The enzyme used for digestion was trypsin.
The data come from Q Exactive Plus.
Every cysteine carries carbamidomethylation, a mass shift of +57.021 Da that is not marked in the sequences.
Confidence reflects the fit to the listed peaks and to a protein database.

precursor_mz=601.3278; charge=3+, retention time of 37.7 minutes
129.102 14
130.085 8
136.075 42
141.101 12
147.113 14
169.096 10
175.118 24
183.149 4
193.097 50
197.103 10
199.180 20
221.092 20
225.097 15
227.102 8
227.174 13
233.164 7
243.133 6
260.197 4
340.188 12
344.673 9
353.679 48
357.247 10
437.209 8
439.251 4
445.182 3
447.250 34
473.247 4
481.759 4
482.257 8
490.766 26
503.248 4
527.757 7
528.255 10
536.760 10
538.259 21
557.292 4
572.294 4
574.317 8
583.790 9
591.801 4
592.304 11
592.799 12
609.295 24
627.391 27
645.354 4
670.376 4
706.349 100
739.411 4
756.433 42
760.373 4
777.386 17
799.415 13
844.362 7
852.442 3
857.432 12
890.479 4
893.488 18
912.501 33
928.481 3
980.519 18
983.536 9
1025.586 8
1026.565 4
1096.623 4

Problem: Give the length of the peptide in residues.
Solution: 16 residues long.

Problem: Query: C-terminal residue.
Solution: Arginine (R).

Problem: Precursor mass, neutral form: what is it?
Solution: Take the m/z, subtract 1.00728, multiply what remains by 3, and you get 1800.962 Da.

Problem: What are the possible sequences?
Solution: ILEDKELALAPATFDR
Confidence: almost certain

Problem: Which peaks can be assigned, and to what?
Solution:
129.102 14 unknown
130.085 8 unknown
136.075 42 unknown
141.101 12 unknown
147.113 14 unknown
169.096 10 unknown
175.118 24 y(1)
183.149 4 unknown
193.097 50 unknown
197.103 10 unknown
199.180 20 a(2)
221.092 20 unknown
225.097 15 unknown
227.102 8 unknown
227.174 13 b(2)
233.164 7 unknown
243.133 6 unknown
260.197 4 unknown
340.188 12 unknown
344.673 9 y(6)-H2O^2
353.679 48 y(6)^2
357.247 10 unknown
437.209 8 y(3)
439.251 4 unknown
445.182 3 unknown
447.250 34 unknown
473.247 4 unknown
481.759 4 unknown
482.257 8 unknown
490.766 26 unknown
503.248 4 unknown
527.757 7 unknown
528.255 10 unknown
536.760 10 unknown
538.259 21 y(4)
557.292 4 unknown
572.294 4 unknown
574.317 8 unknown
583.790 9 unknown
591.801 4 unknown
592.304 11 unknown
592.799 12 unknown
609.295 24 y(5)
627.391 27 unknown
645.354 4 unknown
670.376 4 unknown
706.349 100 y(6)
739.411 4 unknown
756.433 42 unknown
760.373 4 unknown
777.386 17 y(7)
799.415 13 unknown
844.362 7 unknown
852.442 3 unknown
857.432 12 unknown
890.479 4 y(8)
893.488 18 unknown
912.501 33 b(8)
928.481 3 unknown
980.519 18 unknown
983.536 9 unknown
1025.586 8 b(9)
1026.565 4 unknown
1096.623 4 b(10)

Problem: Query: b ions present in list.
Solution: b2, b8, b9 and b10.

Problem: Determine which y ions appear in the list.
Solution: y1, y3, y4, y5, y6, y7 and y8.

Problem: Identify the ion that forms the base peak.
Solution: m/z 706.349 is labelled y(6), which refers to the last 6 residues (PATFDR), charge 1+.

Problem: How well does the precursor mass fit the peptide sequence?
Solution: Error in ppm: -0.3 (calculated m/z 601.3280).